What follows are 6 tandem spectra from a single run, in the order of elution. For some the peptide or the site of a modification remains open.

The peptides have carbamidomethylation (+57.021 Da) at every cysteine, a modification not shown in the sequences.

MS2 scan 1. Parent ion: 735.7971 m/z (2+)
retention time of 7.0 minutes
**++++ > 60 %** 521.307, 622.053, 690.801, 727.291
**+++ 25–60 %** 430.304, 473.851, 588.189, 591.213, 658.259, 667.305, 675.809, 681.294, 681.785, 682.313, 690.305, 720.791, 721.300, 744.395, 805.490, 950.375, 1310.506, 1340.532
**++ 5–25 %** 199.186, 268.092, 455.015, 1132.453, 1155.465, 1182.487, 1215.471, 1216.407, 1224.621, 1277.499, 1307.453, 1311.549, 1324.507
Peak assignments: none made
Best match: none found
Measured neutral mass: 1469.580 Da

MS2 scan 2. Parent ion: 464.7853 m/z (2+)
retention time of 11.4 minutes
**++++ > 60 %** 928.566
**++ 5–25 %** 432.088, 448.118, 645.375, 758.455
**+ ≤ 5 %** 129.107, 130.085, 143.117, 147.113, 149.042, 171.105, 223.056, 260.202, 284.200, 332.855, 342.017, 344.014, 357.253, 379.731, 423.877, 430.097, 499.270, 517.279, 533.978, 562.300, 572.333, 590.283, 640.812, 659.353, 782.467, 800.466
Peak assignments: [(147.113, "y1"), (357.253, "y3"), (517.279, "y4"), (645.375, "y5"), (758.455, "y6"), (379.731, "y6^2"), (284.200, "b3"), (572.333, "b5"), (782.467, "b7"), (130.085, "y1-17"), (499.270, "y4-18"), (143.117, "a2"), (928.566, "precursor")]
Best match: GLIKCPIK (high)
Mods: only the fixed ones | Backbone bonds with an ion: 5 of 7 | Measured neutral mass: 927.556 Da

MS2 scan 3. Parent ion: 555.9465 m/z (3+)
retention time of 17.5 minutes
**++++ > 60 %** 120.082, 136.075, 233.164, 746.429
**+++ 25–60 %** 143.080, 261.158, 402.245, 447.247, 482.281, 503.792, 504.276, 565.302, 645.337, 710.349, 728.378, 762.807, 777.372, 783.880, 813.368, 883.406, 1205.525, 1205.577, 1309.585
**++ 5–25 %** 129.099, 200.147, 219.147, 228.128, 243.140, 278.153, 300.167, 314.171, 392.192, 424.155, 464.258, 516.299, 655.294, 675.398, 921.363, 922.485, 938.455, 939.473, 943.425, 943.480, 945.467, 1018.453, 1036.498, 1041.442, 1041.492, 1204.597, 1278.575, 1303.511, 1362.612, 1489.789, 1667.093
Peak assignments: [(402.245, "y4"), (565.302, "y5"), (728.378, "y6"), (710.349, "y12^2"), (783.880, "y13^2"), (938.455, "b8"), (219.147, "a2"), (120.082, "imm. F"), (136.075, "imm. Y")]
Best match: VFSKPYTDYYAGVR (high)
Mods: none | Backbone bonds with an ion: 5 of 13 | Measured neutral mass: 1664.818 Da

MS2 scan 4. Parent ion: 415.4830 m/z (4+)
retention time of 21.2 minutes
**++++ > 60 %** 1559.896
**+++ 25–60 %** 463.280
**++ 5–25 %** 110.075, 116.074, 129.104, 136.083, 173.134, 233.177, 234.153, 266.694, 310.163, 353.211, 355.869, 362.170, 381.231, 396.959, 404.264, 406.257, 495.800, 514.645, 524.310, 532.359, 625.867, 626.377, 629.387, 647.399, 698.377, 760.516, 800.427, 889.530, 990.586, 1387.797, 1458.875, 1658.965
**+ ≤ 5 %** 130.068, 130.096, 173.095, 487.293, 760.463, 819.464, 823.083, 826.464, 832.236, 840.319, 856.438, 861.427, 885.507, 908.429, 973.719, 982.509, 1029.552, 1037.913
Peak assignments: [(760.463, "y7"), (129.104, "y1-18")]
Best match: VTAHFITELDKGLSK (very low)
Measured neutral mass: 1657.903 Da

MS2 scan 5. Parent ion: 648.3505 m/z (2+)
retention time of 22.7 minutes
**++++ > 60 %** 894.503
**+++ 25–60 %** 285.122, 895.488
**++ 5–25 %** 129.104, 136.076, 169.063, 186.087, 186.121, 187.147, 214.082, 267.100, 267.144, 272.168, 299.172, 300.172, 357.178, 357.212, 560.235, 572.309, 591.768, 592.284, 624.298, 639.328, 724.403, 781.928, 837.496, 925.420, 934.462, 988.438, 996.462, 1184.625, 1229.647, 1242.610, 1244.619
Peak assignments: [(724.403, "y6"), (837.496, "y7"), (894.503, "y8"), (572.309, "b7"), (214.082, "b3-18"), (285.122, "b4-18"), (136.076, "imm. Y")]
Best match: GSSAVGLTAYITR (moderate)
Measured neutral mass: 1294.686 Da

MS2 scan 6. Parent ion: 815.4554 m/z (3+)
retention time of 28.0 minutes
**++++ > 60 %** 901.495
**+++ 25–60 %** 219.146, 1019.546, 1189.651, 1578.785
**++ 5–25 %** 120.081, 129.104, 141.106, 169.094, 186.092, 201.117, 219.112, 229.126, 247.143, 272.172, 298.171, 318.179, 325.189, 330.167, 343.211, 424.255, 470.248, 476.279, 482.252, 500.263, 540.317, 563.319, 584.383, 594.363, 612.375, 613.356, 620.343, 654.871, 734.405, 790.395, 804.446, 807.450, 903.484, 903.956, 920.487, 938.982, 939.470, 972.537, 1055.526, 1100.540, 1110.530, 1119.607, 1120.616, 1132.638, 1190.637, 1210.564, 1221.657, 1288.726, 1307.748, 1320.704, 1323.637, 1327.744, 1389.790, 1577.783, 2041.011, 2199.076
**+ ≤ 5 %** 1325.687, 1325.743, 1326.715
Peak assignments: [(247.143, "y4^2"), (1189.651, "y10"), (1288.726, "y11"), (1389.790, "y12"), (500.263, "b5"), (613.356, "b6"), (482.252, "b5-18"), (120.081, "imm. F")]
Best match: DSLLALQRSATVFVSHLLFQAK (very low)
Measured neutral mass: 2443.344 Da

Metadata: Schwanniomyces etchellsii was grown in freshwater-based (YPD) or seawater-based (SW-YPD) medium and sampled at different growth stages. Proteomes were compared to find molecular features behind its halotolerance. Conditions of this sample: organism: Schwanniomyces etchellsii; strain: CECT 11406; material: yeast cells. Protein cleavage by trypsin. Tandem mass spectra were obtained on TripleTOF 6600+.